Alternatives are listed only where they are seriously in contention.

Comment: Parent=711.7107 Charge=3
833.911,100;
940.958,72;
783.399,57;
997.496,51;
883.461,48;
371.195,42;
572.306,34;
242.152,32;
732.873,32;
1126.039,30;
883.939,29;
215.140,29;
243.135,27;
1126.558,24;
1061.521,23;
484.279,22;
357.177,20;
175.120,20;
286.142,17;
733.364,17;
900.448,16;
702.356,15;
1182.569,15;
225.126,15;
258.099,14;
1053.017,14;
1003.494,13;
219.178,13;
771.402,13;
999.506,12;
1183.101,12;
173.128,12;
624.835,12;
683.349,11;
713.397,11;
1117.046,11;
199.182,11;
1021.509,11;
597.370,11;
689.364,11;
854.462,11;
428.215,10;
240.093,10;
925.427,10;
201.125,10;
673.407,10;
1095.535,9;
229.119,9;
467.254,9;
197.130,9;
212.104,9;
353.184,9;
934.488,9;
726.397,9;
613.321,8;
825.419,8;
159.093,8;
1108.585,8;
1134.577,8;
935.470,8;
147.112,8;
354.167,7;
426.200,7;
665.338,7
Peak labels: y1 at 147.112 | b3 at 286.142 | b4 at 357.177 | b5 at 428.215 | y5 at 572.306 | y6-NH3 at 683.349 | y7 at 771.402 | y8 at 900.448 | b10 at 934.488 | y9 at 999.506 | b11-H2O at 1003.494 | b11 at 1021.509 | b12 at 1134.577
What it could be:
#1 (fo)-GSLAAVAHAQSLVEAQPNVDK [0.80]

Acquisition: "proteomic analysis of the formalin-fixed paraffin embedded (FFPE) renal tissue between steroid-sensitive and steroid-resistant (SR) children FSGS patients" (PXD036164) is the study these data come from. Species of origin: Homo sapiens. Cleaved with trypsin. The peptide ions were fragmented by HCD; the mass spectrometer was Q Exactive HF.